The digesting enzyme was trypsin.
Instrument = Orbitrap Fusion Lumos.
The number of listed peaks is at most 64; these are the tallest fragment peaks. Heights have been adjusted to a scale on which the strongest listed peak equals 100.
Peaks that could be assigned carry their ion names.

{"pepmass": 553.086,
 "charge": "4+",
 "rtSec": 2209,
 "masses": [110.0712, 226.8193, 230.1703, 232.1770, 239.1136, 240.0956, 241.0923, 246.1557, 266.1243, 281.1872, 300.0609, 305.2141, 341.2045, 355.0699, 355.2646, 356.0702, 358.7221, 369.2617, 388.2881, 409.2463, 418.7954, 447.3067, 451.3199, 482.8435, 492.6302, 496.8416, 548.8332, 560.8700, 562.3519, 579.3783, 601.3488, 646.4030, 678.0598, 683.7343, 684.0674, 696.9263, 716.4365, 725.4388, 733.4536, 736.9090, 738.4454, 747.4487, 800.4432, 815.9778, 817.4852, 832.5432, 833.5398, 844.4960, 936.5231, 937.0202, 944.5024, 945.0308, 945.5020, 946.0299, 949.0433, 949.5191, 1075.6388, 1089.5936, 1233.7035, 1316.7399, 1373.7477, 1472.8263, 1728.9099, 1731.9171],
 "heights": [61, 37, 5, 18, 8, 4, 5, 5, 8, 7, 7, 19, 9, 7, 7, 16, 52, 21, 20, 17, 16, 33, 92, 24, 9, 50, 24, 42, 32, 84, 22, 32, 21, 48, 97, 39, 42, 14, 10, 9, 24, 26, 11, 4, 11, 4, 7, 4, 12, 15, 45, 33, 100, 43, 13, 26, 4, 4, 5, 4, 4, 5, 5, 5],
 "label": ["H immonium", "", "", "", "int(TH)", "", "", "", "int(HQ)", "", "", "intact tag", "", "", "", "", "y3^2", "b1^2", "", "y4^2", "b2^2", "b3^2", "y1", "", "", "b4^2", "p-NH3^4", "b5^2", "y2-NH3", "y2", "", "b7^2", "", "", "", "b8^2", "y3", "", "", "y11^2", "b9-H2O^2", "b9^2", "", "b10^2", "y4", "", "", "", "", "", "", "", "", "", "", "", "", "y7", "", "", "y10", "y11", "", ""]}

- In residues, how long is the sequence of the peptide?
  Number of residues: 12.

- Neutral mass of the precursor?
  2208.315 Da, found by subtracting 1.00728 from the m/z and multiplying the difference by 4.

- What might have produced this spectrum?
  1. (+304.21)-K(+304.21)VGVQNGTTHQK(+304.21) 99%